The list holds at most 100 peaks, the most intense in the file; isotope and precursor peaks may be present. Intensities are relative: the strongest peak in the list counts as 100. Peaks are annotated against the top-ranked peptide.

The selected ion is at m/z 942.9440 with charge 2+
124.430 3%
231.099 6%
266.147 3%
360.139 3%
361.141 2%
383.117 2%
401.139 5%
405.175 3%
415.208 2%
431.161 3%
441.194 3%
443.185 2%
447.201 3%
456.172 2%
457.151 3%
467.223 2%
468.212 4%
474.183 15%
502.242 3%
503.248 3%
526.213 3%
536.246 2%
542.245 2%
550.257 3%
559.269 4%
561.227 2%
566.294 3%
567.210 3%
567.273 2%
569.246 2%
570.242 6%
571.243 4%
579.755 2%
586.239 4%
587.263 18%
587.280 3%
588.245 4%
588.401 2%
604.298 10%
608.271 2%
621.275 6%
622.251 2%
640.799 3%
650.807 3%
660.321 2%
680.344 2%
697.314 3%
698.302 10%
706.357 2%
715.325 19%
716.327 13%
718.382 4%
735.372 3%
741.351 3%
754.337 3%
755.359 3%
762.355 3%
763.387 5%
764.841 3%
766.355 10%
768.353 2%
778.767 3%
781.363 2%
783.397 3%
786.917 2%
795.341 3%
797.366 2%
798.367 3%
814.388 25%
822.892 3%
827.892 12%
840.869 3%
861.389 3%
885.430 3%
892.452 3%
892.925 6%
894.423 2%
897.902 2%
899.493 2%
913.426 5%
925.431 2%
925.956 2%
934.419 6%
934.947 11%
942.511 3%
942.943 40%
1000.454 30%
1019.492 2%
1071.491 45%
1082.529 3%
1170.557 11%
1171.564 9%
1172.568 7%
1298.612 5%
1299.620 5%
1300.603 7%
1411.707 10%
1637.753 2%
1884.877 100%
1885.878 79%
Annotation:
- b2, 231.10
- b3, 360.14
- y3, 415.21
- b4-H2O, 456.17
- b4-NH3, 457.15
- b4, 474.18
- y4, 502.24
- y9^2, 536.25
- a5, 559.27
- b5-H2O, 569.25
- b5-NH3, 570.24
- b5-NH3 13C, 571.24
- b5, 587.26
- y11-H2O^2, 640.80
- b6-H2O, 697.31
- b6-NH3, 698.30
- y12^2, 706.36
- b6, 715.33
- b6 13C, 716.33
- y13^2, 763.39
- y6, 766.36
- b7-NH3, 797.37
- b7, 814.39
- y14^2, 827.89
- b15-NH3^2, 861.39
- b8, 885.43
- y7, 913.43
- precursor-NH3^2, 934.42
- precursor^2, 942.94
- y8, 1000.45
- y9, 1071.49
- y10, 1170.56
- y10 13C, 1171.56
- y10 13C2, 1172.57
- y11, 1298.61
- y11 13C, 1299.62
- y12, 1411.71
- y14-NH3, 1637.75
- precursor, 1884.88
- precursor 13C, 1885.88
Candidate sequences:
* TEENLQVASFTYSHMK	high, 99%
Calculated mass: 1883.8724 Da; Matched intensity: 74%; Bonds covered: 11 of 15; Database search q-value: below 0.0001

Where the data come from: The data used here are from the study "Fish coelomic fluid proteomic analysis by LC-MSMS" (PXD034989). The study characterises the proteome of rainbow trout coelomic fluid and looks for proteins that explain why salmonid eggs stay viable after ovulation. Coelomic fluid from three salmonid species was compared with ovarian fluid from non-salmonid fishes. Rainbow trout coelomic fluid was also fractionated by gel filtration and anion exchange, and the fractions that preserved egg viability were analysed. The digest was prepared with trypsin. The data come from timsTOF Pro.